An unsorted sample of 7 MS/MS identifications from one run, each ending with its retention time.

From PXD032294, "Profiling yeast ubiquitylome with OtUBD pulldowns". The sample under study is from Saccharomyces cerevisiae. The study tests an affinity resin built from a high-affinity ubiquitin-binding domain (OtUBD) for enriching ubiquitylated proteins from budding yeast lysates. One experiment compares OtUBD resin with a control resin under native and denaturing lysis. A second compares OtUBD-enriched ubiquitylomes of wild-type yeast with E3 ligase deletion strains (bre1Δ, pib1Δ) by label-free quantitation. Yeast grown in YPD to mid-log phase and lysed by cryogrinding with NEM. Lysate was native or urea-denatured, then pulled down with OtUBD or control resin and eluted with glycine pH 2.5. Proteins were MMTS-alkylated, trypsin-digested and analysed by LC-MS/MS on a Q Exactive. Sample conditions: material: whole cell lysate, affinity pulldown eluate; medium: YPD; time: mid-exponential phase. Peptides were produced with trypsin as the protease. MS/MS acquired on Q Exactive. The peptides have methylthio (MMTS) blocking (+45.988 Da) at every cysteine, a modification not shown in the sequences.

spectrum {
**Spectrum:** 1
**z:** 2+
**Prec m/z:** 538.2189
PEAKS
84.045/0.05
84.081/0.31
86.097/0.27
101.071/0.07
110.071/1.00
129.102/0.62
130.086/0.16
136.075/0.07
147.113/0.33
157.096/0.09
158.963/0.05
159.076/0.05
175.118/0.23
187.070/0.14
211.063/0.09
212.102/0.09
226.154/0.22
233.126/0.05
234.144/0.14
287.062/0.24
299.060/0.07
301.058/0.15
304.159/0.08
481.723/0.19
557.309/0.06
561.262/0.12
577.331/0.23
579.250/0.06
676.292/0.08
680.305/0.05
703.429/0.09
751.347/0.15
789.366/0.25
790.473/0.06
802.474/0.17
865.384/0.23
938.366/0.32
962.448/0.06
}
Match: HCIDQEER
Conf.: 0.99
Runners-up: nothing close
Peak annotations: 84.045 is immonium E-H2O, 86.097 is immonium L/I, 101.071 is immonium Q, 110.071 is immonium H, 175.118 is y1, 287.062 is b2, 304.159 is y2, 561.262 is y4, 676.292 is y5, 789.366 is y6, 938.366 is y7
tR = 33.0 min

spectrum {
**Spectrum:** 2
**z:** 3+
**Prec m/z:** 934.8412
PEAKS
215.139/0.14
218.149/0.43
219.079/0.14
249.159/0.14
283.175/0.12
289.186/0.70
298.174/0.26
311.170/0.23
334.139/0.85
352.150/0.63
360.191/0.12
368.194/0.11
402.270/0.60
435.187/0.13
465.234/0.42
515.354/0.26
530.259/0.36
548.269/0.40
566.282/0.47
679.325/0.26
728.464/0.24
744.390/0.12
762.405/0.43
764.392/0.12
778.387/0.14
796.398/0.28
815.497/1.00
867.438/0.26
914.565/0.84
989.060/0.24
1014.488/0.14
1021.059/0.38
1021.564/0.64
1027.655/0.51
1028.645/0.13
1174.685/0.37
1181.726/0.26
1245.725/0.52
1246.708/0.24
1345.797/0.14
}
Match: TSYITPVPGGVGPMTVAM[Oxidation]LVSNVLLAAK
Conf.: 0.99
Runners-up: nothing close
Peak annotations: 215.139 is internal IT, 218.149 is y2, 219.079 is internal AM[Oxidation], 289.186 is y3, 298.174 is internal TPV, 311.170 is internal VPGG, 334.139 is b3-H2O, 352.150 is b3, 368.194 is internal PGGVG, 402.270 is y4, 465.234 is b4, 515.354 is y5, 548.269 is b5-H2O, 566.282 is b5, 728.464 is y7, 744.390 is b7-H2O, 762.405 is b7, 815.497 is y8, 914.565 is y9, 989.060 is y21-CH4SO++, 1021.059 is y21++, 1021.564 is y21++ M+1, 1027.655 is y10, 1174.685 is y11, 1181.726 is y12-CH4SO, 1245.725 is y12
tR = 175.1 min

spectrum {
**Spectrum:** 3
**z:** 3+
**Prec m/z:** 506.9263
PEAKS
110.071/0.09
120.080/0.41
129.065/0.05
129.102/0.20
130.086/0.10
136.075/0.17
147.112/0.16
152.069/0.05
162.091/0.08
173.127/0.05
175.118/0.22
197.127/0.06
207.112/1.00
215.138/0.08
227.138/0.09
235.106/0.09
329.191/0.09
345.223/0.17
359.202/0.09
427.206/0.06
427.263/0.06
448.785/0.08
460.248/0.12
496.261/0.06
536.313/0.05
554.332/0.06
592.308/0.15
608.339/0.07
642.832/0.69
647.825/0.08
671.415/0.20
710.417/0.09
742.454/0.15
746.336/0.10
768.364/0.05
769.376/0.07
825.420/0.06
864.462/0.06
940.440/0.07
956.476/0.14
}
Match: SFTARPLGGGDDAVR
Conf.: 0.99
Runners-up: nothing close
Peak annotations: 120.080 is immonium F, 175.118 is y1, 207.112 is a2, 235.106 is b2, 329.191 is internal TAR, 345.223 is y3, 460.248 is y4, 592.308 is y12++, 642.832 is y13++, 746.336 is y8, 956.476 is y10
tR = 66.7 min

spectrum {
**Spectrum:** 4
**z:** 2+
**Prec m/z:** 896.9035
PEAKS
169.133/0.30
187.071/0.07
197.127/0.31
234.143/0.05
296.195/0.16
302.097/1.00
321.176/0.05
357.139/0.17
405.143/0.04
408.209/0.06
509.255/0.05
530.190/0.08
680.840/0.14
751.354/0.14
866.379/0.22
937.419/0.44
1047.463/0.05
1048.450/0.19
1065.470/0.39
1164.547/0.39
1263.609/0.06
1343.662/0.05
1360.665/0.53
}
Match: ADDMPVVQADNQTSSSK
Conf.: 0.99
Runners-up: nothing close
Peak annotations: 169.133 is internal PV-CO, 187.071 is b2, 197.127 is internal PV, 234.143 is y2, 296.195 is internal PVV, 302.097 is b3, 321.176 is y3, 408.209 is y4, 509.255 is y5, 530.190 is b5, 680.840 is y13++, 751.354 is y7, 866.379 is y8, 937.419 is y9, 1047.463 is y10-H2O, 1048.450 is y10-NH3, 1065.470 is y10, 1164.547 is y11, 1263.609 is y12, 1360.665 is y13
tR = 60.0 min

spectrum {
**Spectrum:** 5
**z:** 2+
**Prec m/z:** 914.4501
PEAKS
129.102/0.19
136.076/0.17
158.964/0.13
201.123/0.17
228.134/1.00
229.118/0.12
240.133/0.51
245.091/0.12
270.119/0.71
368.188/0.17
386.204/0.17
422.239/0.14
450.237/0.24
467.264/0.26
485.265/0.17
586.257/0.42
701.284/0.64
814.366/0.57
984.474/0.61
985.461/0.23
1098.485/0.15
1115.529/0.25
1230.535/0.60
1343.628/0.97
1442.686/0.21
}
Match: GTVQVLDMAVIDNTTHN
Conf.: 0.99
Runners-up: nothing close
Peak annotations: 201.123 is internal TV, 228.134 is internal VQ, 229.118 is internal LD, 240.133 is b3-H2O, 270.119 is y2, 368.188 is b4-H2O, 386.204 is b4, 467.264 is b5-H2O, 485.265 is b5, 586.257 is y5, 701.284 is y6, 814.366 is y7, 984.474 is y9, 1098.485 is y10-NH3, 1115.529 is y10, 1230.535 is y11, 1343.628 is y12, 1442.686 is y13
tR = 128.2 min

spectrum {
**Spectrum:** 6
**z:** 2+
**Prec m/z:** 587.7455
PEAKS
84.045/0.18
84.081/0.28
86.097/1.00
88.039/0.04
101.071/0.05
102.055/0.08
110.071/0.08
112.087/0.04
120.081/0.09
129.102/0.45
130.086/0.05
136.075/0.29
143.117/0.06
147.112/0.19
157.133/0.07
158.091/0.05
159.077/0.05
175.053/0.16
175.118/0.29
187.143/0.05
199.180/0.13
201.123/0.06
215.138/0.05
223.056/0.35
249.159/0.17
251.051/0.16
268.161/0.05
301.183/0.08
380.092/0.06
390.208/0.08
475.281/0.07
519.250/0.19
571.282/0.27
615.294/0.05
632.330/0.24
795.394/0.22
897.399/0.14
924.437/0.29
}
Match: TCEYIESQR
Conf.: 0.99
Runners-up: nothing close
Peak annotations: 84.045 is immonium E-H2O, 86.097 is immonium L/I, 101.071 is immonium Q, 102.055 is immonium E, 112.087 is immonium R-NH3, 136.075 is immonium Y, 158.091 is y1-NH3, 175.118 is y1, 223.056 is a2, 251.051 is b2, 380.092 is b3, 390.208 is y3, 519.250 is y4, 632.330 is y5, 795.394 is y6, 924.437 is y7
tR = 67.2 min

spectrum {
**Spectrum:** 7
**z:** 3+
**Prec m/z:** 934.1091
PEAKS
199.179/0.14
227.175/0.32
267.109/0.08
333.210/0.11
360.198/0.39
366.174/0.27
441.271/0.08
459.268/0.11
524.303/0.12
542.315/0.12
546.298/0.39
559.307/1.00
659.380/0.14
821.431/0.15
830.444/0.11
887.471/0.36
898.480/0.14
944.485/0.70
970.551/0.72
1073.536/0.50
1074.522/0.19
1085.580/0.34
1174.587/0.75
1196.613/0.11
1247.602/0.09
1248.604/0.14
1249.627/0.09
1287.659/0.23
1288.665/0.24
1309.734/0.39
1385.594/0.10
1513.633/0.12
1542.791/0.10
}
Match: EHVLSM[Oxidation]SNDGLDAQLTEGGGNLSVGQR
Conf.: 0.99
Runners-up: nothing close
Peak annotations: 267.109 is b2, 360.198 is y3, 366.174 is b3, 459.268 is y4, 546.298 is y5, 659.380 is y6, 830.444 is y8, 887.471 is y9, 944.485 is y10, 1073.536 is y11, 1174.587 is y12, 1287.659 is y13, 1288.665 is y13 M+1, 1385.594 is b13, 1513.633 is b14
tR = 101.5 min